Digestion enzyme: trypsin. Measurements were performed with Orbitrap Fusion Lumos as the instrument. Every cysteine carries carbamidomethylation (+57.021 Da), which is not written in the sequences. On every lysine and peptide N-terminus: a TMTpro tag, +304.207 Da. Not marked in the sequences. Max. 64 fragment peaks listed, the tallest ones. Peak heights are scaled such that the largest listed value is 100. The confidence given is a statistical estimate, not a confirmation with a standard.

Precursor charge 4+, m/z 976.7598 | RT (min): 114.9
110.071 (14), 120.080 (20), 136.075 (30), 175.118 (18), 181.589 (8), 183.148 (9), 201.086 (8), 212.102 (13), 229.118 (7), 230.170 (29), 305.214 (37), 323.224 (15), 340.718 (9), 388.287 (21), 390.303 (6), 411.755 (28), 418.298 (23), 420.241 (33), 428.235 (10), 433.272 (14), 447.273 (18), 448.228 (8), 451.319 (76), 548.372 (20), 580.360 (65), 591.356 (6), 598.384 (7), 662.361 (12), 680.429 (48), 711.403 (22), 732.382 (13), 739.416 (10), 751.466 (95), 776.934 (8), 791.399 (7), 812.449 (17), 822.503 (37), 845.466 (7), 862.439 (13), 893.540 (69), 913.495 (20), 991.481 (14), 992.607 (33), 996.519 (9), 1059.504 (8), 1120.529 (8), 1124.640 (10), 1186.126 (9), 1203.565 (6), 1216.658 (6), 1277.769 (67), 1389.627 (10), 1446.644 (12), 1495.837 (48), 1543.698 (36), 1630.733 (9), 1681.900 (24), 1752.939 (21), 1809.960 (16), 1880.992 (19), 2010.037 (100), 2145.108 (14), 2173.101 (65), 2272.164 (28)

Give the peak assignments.
120.08 -> imm(F) | 136.08 -> imm(Y) | 201.09 -> EA internal | 229.12 -> VE internal | 305.21 -> cleaved tag | 420.24 -> b1 | 451.32 -> y1 | 580.36 -> y2 | 711.40 -> y3 | 732.38 -> b4 | 739.42 -> b7-H2O^2 | 776.93 -> b8^2 | 812.45 -> y4 | 845.47 -> b5 | 913.50 -> y5 | 996.52 -> b13-H2O^2 | 1186.13 -> b16^2 | 1216.66 -> y8 | 1277.77 -> b6 | 1495.84 -> b7 | 1681.90 -> b9 | 1752.94 -> b10 | 1809.96 -> b11 | 1880.99 -> b12 | 2010.04 -> b13 | 2145.11 -> a14 | 2173.10 -> b14 | 2272.16 -> b15

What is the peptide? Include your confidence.
DPTNIKW[+31.9898]GEAGAEYVVESTGVFTTMEK
P(correct): 0.90

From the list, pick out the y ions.
y1, y2, y3, y4, y5 and y8.